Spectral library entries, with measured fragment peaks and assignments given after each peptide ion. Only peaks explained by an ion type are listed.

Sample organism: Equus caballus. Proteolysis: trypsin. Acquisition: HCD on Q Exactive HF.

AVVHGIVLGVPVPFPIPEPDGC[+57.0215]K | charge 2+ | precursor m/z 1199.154
171.113, 0.029 b2
183.149, 0.016 PI-CO internal
195.088, 0.034 HG internal
209.140, 0.022 VH-CO internal
211.145, 0.018 PI internal
227.102, 0.017 PE internal
237.135, 0.023 VH internal
245.128, 0.035 PF internal
270.182, 0.020 b3
294.156, 0.032 VHG internal
307.144, 0.025 y2
308.172, 0.047 HGI internal
342.182, 0.022 PFP internal
364.163, 0.158 y3
379.245, 0.110 a4
407.240, 0.280 b4
430.141, 0.030 PDGC[+57.0215] internal
436.270, 0.021 a5
439.183, 0.026 PEPD internal
441.251, 0.021 PVPF internal
455.266, 0.048 PFPI internal
464.262, 0.327 b5
549.352, 0.142 a6
558.233, 0.046 y5-H2O
559.341, 0.016 b6-H2O
576.245, 0.486 y5
577.345, 0.499 b6
648.422, 0.074 a7
651.387, 0.046 PVPFPI internal
656.238, 0.031 PEPDGC[+57.0215] internal
676.414, 0.604 b7
681.364, 0.031 PFPIPE internal
687.277, 0.021 y6-H2O
705.294, 0.024 y6
761.500, 0.047 a8
784.325, 0.059 y7-H2O
789.498, 0.306 b8
802.340, 1.000 y7
846.519, 0.407 b9
915.436, 0.020 y8
917.596, 0.136 a10
945.588, 0.718 b10
994.465, 0.016 y9-H2O
1012.475, 0.349 y9
1042.652, 0.030 b11
1064.576, 0.032 y20^2
1141.714, 0.181 b12
1159.552, 0.032 y10
1238.598, 0.026 y11-H2O
1256.597, 0.456 y11
1355.679, 0.032 y12
1385.820, 0.065 b14
1434.726, 0.022 y13-H2O
1435.710, 0.018 y13-NH3
1452.721, 0.616 y13
1551.796, 0.044 y14
1552.797, 0.052 y14 M+1
1567.980, 0.029 a16
1568.984, 0.031 a16 M+1
1595.971, 0.135 b16
1608.813, 0.190 y15
1721.897, 0.112 y16
1820.967, 0.075 y17
1821.980, 0.128 y17 M+1
1991.061, 0.053 y19
Est. probability: 0.99

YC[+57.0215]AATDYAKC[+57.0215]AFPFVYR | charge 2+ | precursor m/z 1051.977
175.119, 0.256 y1
200.139, 0.039 AK internal
232.075, 0.109 C[+57.0215]A internal
245.129, 0.041 FP internal
296.107, 0.158 a2
303.111, 0.186 C[+57.0215]AA internal
321.156, 0.062 y2-NH3
324.102, 0.616 b2
338.183, 0.230 y2
344.197, 0.039 PFV internal
359.155, 0.071 AATD internal
379.142, 0.035 C[+57.0215]AF internal
395.138, 0.662 b3
404.160, 0.046 C[+57.0215]AAT internal
437.251, 0.109 y3
438.179, 0.046 a4
466.177, 0.205 b4
507.236, 0.047 KC[+57.0215]AF internal
539.228, 0.033 a5
549.214, 0.091 b5-H2O
567.221, 0.043 b5
584.317, 0.054 y4
664.237, 0.094 b6-H2O
664.347, 0.071 y5-NH3
681.373, 0.923 y5
682.245, 0.163 b6
711.352, 0.078 y11^2
768.869, 0.068 y12^2
819.395, 0.124 y13^2
827.302, 0.077 b7-H2O
828.446, 0.375 y6
854.914, 0.203 y14^2
890.429, 0.215 y15^2
890.933, 0.266 y15^2 M+1
898.334, 0.066 b8-H2O
899.484, 0.424 y7
916.353, 0.088 b8
961.445, 0.046 y16-H2O^2
970.444, 0.184 y16^2
1042.479, 0.039 y8-NH3
1042.974, 0.165 p-H2O^2
1059.510, 1.000 y8
1170.587, 0.038 y9-NH3
1187.605, 0.727 y9
1204.479, 0.063 b10
1258.643, 0.697 y10
1275.514, 0.092 b11
1421.704, 0.582 y11
1519.692, 0.039 y12-NH3
1536.730, 0.434 y12
1619.759, 0.040 y13-H2O
1620.762, 0.067 y13-NH3
1637.783, 0.460 y13
1691.790, 0.033 y14-NH3
1708.821, 0.194 y14
1779.853, 0.268 y15
Est. probability: 0.99